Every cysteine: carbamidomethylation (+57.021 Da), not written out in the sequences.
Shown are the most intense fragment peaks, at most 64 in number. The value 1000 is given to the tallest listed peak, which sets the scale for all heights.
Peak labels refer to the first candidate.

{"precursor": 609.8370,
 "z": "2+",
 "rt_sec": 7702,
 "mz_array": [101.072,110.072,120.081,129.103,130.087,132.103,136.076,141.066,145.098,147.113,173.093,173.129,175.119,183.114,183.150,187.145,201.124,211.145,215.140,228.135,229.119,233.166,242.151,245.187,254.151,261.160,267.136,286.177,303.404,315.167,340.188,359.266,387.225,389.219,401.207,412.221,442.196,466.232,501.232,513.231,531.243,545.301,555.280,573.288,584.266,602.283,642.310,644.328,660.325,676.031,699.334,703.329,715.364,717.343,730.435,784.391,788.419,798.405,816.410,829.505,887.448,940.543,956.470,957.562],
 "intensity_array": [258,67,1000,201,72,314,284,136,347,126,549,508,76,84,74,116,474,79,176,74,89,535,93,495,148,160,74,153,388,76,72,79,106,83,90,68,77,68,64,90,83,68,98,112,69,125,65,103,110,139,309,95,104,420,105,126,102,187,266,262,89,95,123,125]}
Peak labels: 132.103: y1+ | 145.098: a2+ | 173.093: b2+ | 228.135: internal GVA | 245.187: y2+ | 286.177: b3+ | 315.167: internal ASGV | 387.225: b4+ | 401.207: internal AITD | 555.280: b6-H2O+ | 573.288: b6+ | 642.310: b7-H2O+ | 660.325: b7+ | 699.334: b8-H2O+ | 717.343: b8+ | 788.419: a9+ | 798.405: b9-H2O+ | 816.410: b9+ | 887.448: b10+ | 956.470: b11-H2O+
Best match: TAITDASGVASLL (confident)
PTMs: none | Formula: C52H91N13O20 | Mass error: +7.5 ppm | Explained intensity: 36% | Backbone bonds with an ion: 10 of 12 | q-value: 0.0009 | Protein match: Heat shock protein 60A (Hsp60A, O02649) | Position in protein: 523-535 | Protein's organism: Drosophila melanogaster | Neutral mass: 1217.659 Da | Specificity: one end was not made by the enzyme | Order not shown by the fragments: T1-A2, D5-A6

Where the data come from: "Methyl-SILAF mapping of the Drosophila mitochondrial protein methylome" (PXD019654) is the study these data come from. This one is from Drosophila melanogaster. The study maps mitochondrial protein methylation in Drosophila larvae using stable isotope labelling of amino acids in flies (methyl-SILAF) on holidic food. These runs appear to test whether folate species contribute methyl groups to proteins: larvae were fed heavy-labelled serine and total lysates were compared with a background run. Cleavage enzyme: trypsin. Fragmentation mode: HCD.